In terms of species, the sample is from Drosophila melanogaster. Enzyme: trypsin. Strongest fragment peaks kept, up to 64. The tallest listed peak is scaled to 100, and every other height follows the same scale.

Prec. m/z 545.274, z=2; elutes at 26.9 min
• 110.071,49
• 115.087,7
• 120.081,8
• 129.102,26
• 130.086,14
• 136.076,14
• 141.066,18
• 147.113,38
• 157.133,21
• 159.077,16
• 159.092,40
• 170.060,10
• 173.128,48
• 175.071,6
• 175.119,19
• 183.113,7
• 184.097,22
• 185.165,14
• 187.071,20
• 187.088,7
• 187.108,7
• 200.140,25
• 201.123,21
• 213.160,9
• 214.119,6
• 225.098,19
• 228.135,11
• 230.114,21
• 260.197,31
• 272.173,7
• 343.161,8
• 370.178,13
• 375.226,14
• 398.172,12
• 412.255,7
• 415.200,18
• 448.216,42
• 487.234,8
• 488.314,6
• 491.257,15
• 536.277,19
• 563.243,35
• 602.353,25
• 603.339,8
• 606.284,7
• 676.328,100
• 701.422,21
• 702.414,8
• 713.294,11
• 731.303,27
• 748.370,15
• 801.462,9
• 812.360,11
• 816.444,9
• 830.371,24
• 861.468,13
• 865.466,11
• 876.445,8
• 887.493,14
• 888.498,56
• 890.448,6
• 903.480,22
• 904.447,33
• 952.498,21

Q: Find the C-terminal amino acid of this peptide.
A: Residue: lysine (K).

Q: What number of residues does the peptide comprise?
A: Number of residues: 10.

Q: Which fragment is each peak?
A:
147.113 → y_1
260.197 → y_2
375.226 → y_3
488.314 → y_4
602.353 → y_5
701.422 → y_6
816.444 → y_7
903.480 → y_8
187.071 → b_2
129.102 → y_1-H2O
130.086 → y_1-NH3
159.077 → a_2
536.277 → prec-H2O^2+

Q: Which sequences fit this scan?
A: ADSDVNIDLK
Estimated confidence: high

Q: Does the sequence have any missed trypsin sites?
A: No missed cleavages.

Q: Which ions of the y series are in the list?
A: y1, y2, y3, y4, y5, y6, y7 and y8.

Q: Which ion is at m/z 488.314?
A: Peak m/z 488.314 -> y_4: the last 4 residues (IDLK), charge 1+.

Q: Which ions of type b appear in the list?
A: b2.